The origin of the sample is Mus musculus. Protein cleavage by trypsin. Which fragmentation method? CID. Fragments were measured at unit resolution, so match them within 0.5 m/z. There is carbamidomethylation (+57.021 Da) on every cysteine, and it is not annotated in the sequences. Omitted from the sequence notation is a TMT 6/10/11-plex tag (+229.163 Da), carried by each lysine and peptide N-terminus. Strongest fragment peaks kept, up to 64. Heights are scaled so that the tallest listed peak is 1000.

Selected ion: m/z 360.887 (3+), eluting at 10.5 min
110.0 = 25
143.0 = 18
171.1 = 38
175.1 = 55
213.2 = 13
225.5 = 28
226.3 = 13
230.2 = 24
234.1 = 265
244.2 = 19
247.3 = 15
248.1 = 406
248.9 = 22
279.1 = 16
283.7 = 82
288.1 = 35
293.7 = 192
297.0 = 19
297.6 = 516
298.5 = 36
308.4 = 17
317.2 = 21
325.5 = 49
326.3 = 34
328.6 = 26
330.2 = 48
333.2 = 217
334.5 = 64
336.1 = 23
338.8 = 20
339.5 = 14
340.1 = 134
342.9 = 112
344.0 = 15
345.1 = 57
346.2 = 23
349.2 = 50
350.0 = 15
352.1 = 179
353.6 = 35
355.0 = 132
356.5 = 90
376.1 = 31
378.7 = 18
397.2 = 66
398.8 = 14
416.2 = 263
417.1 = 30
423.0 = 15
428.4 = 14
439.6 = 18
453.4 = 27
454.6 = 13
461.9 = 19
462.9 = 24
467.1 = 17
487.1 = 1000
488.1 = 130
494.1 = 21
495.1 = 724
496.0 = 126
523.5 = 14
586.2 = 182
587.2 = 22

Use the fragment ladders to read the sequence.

The precursor at m/z 360.887 with charge 3+ has a neutral mass of 1079.639 Da.

y series read C-terminus first; origin at water plus a proton (19.018):
y1 175.1: +156.1 = R
y2 288.1: +113.0 = L/I
y3 416.2: +128.1 = Q
y4 487.1: +70.9 = A
y5 586.2: +99.1 = V
Intact peptide (MH+) less the final y ion: 494.4 = possibly H + Q, after taking off the terminal +229.16

The steps fix {494.4}VAQLR, where a mass stands for residues that they leave open. Leu and Ile weigh the same, so both are written L.

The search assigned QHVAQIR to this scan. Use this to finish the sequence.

Gap 494.4 -> (tmt)-QH (494.280)
Total: 1079.640 Da calculated, 1079.639 Da from the precursor.

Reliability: probable, 95%
Labelled peaks:
487.1  y4
495.1  b2
297.6  b3 2+
248.1  b2 2+
416.2  y3
333.2  b4 2+
293.7  y5 2+
586.2  y5
355.0  precursor-H2O 3+
488.1  y4 iso1
496.0  b2 iso1
397.2  b5 2+
175.1  y1
288.1  y2
417.1  y3 iso1
110.0  imm H
587.2  y5 iso1